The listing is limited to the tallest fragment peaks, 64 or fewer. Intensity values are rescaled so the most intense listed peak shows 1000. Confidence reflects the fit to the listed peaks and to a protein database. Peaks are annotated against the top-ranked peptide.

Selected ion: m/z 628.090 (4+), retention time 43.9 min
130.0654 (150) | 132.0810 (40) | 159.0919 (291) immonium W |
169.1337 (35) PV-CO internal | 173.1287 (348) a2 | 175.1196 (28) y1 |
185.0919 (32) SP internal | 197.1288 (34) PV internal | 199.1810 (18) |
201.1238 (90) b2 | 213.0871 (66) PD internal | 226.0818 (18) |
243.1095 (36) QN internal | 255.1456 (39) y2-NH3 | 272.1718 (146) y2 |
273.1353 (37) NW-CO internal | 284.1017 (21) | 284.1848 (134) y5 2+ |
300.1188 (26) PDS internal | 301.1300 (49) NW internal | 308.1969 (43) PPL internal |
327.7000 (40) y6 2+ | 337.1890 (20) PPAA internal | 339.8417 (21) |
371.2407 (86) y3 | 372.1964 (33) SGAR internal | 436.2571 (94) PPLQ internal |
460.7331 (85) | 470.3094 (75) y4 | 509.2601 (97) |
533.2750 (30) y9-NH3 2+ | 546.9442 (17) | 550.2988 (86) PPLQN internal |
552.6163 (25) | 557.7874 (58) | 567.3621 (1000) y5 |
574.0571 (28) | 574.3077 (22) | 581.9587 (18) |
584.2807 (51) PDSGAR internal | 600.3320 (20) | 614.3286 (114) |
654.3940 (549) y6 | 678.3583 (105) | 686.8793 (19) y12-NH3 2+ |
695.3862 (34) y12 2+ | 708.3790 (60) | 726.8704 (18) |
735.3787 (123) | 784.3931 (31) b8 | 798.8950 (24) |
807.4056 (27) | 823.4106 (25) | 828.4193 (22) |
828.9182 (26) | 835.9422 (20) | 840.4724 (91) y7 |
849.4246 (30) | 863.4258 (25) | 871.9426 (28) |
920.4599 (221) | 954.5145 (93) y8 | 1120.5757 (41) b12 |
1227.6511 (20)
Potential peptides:
* SLPDSGARPPAAPPLQNWSPVVPR, probability 90%
Chemical formula: C113H177N33O32
Calculated mass: 2508.3237 Da
Explained intensity: 71%
Taxon: Homo sapiens
Residues the ladder does not order: S1-L2, P3-R8, P9-A12, P13-Q16

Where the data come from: The sample under study is from Homo sapiens. Precursor fragmentation: HCD.